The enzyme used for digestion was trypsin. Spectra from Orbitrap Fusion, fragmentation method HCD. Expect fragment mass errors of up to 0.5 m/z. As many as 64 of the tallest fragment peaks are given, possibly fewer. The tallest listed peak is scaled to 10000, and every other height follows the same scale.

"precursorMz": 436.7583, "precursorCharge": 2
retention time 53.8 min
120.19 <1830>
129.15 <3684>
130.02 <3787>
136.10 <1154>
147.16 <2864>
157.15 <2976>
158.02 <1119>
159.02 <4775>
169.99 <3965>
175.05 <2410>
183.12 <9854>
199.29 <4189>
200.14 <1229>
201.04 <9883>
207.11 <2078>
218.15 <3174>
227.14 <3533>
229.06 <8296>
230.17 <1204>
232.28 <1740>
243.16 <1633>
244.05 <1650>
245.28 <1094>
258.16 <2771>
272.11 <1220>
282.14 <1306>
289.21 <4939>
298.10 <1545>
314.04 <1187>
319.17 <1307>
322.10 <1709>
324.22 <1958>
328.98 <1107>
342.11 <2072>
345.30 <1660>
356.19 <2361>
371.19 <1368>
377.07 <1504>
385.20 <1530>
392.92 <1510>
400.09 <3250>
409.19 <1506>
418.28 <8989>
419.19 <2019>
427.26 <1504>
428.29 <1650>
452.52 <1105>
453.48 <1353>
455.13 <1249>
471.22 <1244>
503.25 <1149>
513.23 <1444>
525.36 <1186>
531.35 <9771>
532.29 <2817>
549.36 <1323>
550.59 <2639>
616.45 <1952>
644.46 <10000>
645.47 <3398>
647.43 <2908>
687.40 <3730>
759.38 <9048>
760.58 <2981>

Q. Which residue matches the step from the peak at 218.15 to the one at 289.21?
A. The spacing comes out at 71.06. That corresponds to alanine (A), residue mass 71.04.

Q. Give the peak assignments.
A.
147.16,y1+
218.15,y2+
289.21,y3+
418.28,y4+
531.35,y5+
644.46,y6+
759.38,y7+
229.06,b2+
342.11,b3+
129.15,y1-H2O+
324.22,b3-H2O+
419.19,y4+ 13C
532.29,y5+ 13C
645.47,y6+ 13C

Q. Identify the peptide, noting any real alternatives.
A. LDLLEAAK
How sure: 99%

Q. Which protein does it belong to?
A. ABC transporter substrate-binding protein (BK022_06645, A0A1S1P7X0), residues 313 to 320 (not unique: other genes encoding it, 1).

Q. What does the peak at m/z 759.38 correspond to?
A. You are looking at y7+ at m/z 759.38, which corresponds to the last 7 residues (DLLEAAK), charge 1+.